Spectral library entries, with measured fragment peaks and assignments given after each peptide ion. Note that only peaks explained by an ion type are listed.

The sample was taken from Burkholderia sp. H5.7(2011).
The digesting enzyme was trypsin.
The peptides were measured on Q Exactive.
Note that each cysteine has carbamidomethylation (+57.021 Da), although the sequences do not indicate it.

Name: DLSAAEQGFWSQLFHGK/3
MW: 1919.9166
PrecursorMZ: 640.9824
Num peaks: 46
143.081 3 internal AA
147.113 2 y1
159.077 9 internal SA
159.092 9 imm. W
173.093 2 internal AE-CO
186.088 2 internal QG
201.088 8 internal AE
201.124 100 a2
204.135 9 y2
212.103 2 internal SAA-H2O
229.119 21 b2
230.114 8 internal SAA
240.098 4 internal EQ-H2O
258.110 3 internal EQ
272.125 2 internal AAE
285.136 2 internal FH
297.121 3 internal EQG-H2O
298.141 9 b3-H2O
315.131 2 internal EQG
316.154 4 b3
323.182 2 y3-H2O
329.145 3 internal AEQ
341.192 17 y3
359.156 5 internal SAAE
369.179 4 b4-H2O
488.264 11 y4
601.345 7 y5
603.805 2 y10^2
658.834 3 y11-H2O^2
659.330 7 y11-NH3^2
667.835 2 y11^2
712.376 3 y6-NH3
723.351 2 y12-H2O^2
723.852 3 y12-NH3^2
729.406 5 y6
732.358 2 y12^2
759.367 2 y13-NH3^2
767.877 5 y13^2
803.395 2 y14^2
816.438 24 y7
846.907 3 y15^2
1002.519 19 y8
1149.584 7 y9
1206.606 17 y10
1317.643 4 y11-NH3
1334.670 4 y11
Confidence: 99%